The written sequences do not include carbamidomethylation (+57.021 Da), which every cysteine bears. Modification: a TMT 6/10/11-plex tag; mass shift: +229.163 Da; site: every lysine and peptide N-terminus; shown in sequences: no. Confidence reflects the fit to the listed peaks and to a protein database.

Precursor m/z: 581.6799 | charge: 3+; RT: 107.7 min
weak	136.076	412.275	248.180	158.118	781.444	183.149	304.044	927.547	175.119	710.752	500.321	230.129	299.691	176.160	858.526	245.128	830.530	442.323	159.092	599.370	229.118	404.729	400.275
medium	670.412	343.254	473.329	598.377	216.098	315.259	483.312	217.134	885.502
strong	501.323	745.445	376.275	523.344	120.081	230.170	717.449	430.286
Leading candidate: LSAPFISQFFK
Confidence in the match: 0.99
Modified residues: only the fixed ones
Molecular formula: C80[13C]8H133N15[15N]2O19
Calculated monoisotopic mass: 1742.0173 Da
Precursor error: +0.3 ppm
Bond coverage: 9 of 10
Protein's organism: Mus musculus
Measured neutral mass: 1742.018 Da
Termini: one end was not made by the enzyme
Ions assigned:
120.081  imm(F)
216.098  int SQ
217.134  int PF-CO
230.170  cleaved tag
245.128  int PF
315.259  a1
343.254  b1
376.275  y1
412.275  b2-H2O
430.286  b2
473.329  a3
483.312  b3-H2O
501.323  b3
523.344  y2
598.377  b4
670.412  y3
717.449  a5
745.445  b5
781.444  y4-NH3
830.530  a6
858.526  b6
885.502  y5
927.547  b7-H2O

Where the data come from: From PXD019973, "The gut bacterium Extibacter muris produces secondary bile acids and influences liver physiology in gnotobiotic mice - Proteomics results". Material from Mus musculus was analysed. The sample: material: liver. The protein sample was treated with trypsin for digestion. What were the spectra measured on? Q Exactive HF.